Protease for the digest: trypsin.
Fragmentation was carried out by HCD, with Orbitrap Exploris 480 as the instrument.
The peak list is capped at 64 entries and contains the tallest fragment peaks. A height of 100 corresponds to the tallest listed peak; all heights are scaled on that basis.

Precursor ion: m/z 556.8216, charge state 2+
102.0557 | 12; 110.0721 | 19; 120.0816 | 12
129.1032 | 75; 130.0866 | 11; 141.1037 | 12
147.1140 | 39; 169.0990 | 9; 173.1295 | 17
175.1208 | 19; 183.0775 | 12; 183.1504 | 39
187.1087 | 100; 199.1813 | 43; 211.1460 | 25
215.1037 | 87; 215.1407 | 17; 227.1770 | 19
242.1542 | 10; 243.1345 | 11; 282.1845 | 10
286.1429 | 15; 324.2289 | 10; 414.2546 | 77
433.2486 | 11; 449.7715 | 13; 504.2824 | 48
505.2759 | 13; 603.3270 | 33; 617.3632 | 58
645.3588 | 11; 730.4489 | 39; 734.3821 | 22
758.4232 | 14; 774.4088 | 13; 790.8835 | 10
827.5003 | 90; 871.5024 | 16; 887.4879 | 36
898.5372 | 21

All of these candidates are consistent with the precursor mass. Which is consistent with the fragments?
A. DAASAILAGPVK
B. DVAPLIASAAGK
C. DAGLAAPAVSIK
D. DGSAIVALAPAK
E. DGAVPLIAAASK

It is B, DVAPLIASAAGK. Compare the matched b and y ions: 1 for A, 11 for B, 1 for C, 1 for D and 1 for E.

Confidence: high, 99%
Identified fragments:
m/z 129.1032: y1-H2O+
m/z 130.0866: y1-NH3+
m/z 141.1037: internal AP-CO
m/z 147.1140: y1+
m/z 169.0990: internal AP
m/z 183.1504: internal PL-CO
m/z 187.1087: a2+
m/z 199.1813: internal LI-CO
m/z 211.1460: internal PL
m/z 215.1037: b2+
m/z 227.1770: internal LI
m/z 282.1845: internal APL
m/z 286.1429: b3+
m/z 324.2289: internal PLI
m/z 414.2546: y9++
m/z 433.2486: y5+
m/z 449.7715: y10++
m/z 504.2824: y6+
m/z 617.3632: y7+
m/z 730.4489: y8+
m/z 827.5003: y9+
m/z 898.5372: y10+